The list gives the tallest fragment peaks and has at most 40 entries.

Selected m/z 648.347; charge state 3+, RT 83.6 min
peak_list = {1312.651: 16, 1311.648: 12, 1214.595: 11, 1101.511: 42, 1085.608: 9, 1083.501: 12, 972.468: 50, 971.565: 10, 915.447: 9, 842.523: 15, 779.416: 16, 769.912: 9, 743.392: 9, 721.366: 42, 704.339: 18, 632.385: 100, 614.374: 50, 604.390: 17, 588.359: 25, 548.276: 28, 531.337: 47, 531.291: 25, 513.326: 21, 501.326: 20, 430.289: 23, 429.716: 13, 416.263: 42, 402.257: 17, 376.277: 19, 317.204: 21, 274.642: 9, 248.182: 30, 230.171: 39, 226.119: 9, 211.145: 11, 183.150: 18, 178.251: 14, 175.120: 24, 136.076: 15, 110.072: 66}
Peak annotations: 175.120 y1 +R; 416.263 y3 +IQ; 531.291 y4 +D; 721.366 y5 +W(kyn); 429.716 y6++ +H; 915.447 y7 +G; 972.468 y8 +G; 1101.511 y9 +E; 1214.595 y10 +L; 1311.648 y11 +P; 317.204 b1 +(tmt)-S; 430.289 b2 +L; 531.337 b3 +T; 632.385 b4 +T; 842.523 b6 +PL; 971.565 b7 +E; 1085.608 b9 +GG; 704.339 y5-NH3; 1083.501 y9-H2O; 513.326 b3-H2O; 614.374 b4-H2O; 604.390 a4; 183.150 PL-CO internal; 211.145 PL internal; 110.072 immonium H; 230.171 intact tag; 1312.651 y11 isotope
Leading candidate: (tmt)-SLTTPLEGGHW(kyn)DIQR (confidence 90%)
Molecular formula: C82[13C]4H136N23[15N]O27
Explained intensity: 78%
Backbone bonds with an ion: 13 of 14
Protein: Membrane dipeptidase (Dhaf_3100, B8G062)
Location: 23-37

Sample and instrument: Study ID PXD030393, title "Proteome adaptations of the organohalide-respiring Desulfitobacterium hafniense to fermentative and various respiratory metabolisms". Origin (species): Desulfitobacterium hafniense DCB-2. Peptides were generated by digestion with trypsin. The spectra come from Orbitrap Fusion Lumos, and fragmentation was by HCD.